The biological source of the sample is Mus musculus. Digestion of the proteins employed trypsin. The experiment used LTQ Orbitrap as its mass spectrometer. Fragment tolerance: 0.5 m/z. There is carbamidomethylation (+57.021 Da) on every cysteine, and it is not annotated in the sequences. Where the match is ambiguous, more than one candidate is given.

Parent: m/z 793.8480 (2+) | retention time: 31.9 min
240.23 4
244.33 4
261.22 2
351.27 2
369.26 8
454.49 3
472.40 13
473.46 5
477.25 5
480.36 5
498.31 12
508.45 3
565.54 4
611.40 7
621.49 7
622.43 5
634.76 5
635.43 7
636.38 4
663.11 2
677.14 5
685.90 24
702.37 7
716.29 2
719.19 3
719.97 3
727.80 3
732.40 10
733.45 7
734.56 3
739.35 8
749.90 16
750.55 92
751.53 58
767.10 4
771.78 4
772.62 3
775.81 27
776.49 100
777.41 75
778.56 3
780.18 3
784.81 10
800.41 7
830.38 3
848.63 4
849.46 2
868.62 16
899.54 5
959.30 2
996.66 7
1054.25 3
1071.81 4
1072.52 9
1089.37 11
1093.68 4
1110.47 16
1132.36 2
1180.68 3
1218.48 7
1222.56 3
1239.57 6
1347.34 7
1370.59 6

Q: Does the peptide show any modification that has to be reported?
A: Yes. To be listed: a heavy SILAC label on K13.

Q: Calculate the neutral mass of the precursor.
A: 1585.681 Da, where the mass equals 2 times (m/z − 1.00728).

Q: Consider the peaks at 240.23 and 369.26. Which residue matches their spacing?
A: The observed gap, 129.03, agrees with the residue mass of glutamate (E), 129.04.

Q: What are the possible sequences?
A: SEMENQEQIEESK(+6.02), confident

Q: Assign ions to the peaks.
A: 240.23 = y2, 351.27 = y3-H2O, 369.26 = y3, 477.25 = b4, 498.31 = y4, 611.40 = y5, 685.90 = y11++, 702.37 = b6-NH3, 719.19 = b6, 739.35 = y6, 750.55 = y12++, 784.81 = parent-H2O++, 830.38 = b7-H2O, 868.62 = y7, 959.30 = b8-NH3, 996.66 = y8, 1072.52 = b9-NH3, 1089.37 = b9, 1110.47 = y9, 1218.48 = b10, 1222.56 = y10-NH3, 1239.57 = y10, 1347.34 = b11, 1370.59 = y11

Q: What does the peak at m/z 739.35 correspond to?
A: Assignment for m/z 739.35: y6, i.e. the last 6 residues (QIEESK), charge 1+.

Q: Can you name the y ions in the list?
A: y2, y3, y4, y5, y6, y7, y8, y9, y10, y11 and y12.